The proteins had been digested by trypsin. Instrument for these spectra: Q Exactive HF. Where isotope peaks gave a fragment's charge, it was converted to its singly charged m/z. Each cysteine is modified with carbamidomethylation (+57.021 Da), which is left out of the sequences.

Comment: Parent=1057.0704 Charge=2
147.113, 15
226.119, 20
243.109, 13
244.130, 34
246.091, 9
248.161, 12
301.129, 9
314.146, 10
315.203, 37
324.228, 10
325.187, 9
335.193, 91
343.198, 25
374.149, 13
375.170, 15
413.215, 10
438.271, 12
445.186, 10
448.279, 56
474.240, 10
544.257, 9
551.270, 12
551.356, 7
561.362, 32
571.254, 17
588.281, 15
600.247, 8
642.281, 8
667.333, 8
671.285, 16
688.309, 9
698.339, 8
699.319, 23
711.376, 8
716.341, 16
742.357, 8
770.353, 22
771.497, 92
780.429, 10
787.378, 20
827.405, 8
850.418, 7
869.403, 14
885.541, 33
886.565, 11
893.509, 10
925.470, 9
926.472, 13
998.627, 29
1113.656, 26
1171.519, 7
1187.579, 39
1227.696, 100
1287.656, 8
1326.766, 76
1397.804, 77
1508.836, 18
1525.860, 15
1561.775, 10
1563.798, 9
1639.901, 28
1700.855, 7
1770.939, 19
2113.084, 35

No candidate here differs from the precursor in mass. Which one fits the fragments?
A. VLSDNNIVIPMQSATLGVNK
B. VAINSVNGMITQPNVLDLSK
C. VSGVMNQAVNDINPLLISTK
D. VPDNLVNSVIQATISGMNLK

C.

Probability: 0.99
Fragment ions: y1 = 147.113, y2 = 248.161, y3 = 335.193, y4 = 448.279, y5 = 561.362, y7 = 771.497, y8 = 885.541, y9 = 998.627, y10 = 1113.656, y11 = 1227.696, y12 = 1326.766, y13 = 1397.804, y14 = 1525.860, y15 = 1639.901, y16 = 1770.939, b3 = 244.130, b4 = 343.198, b5 = 474.240, b6 = 588.281, b7 = 716.341, b8 = 787.378, y14-NH3 = 1508.836, b3-H2O = 226.119, b4-H2O = 325.187, b6-NH3 = 571.254, b7-NH3 = 699.319, b8-NH3 = 770.353, a4 = 315.203, int(NQ) = 243.109, int(MN) = 246.091, int(NQA) = 314.146, int(PLL) = 324.228, int(MNQ) = 374.149, int(SGVM) = 375.170, int(NQAV) = 413.215, int(INPL) = 438.271, int(MNQA) = 445.186